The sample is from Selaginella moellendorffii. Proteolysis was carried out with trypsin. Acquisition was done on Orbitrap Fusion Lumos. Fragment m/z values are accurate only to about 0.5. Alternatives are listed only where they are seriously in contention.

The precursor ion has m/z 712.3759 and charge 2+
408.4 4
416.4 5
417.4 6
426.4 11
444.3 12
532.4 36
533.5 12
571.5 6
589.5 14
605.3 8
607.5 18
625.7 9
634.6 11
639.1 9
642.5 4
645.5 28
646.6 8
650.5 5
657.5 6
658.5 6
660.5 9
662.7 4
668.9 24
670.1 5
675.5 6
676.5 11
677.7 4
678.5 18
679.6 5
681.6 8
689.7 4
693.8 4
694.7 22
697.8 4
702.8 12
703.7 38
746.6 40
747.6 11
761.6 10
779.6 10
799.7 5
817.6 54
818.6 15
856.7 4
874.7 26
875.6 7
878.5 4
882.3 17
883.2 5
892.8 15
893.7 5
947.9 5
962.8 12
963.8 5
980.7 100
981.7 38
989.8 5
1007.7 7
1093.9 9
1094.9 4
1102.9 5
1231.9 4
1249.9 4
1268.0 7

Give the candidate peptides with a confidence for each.
GVSSLYATIDLER
Certainty: 99%
Competing matches: -

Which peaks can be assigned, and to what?
a5 416.4
y3 417.4
b5-H2O 426.4
b5 444.3
y4 532.4
y4+i 533.5
b6-H2O 589.5
b6 607.5
y11-H2O^2 625.7
y11^2 634.6
y5 645.5
y5+i 646.6
a7 650.5
b7-H2O 660.5
b7 678.5
b7+i 679.6
parent-H2O^2 703.7
y6 746.6
y6+i 747.6
b8-H2O 761.6
b8 779.6
y7-H2O 799.7
y7 817.6
y7+i 818.6
b9-H2O 874.7
b9-H2O+i 875.6
y8 980.7
y8+i 981.7
b10-H2O 989.8
b10 1007.7
y9 1093.9
y9+i 1094.9
b11-H2O 1102.9
b12-H2O 1231.9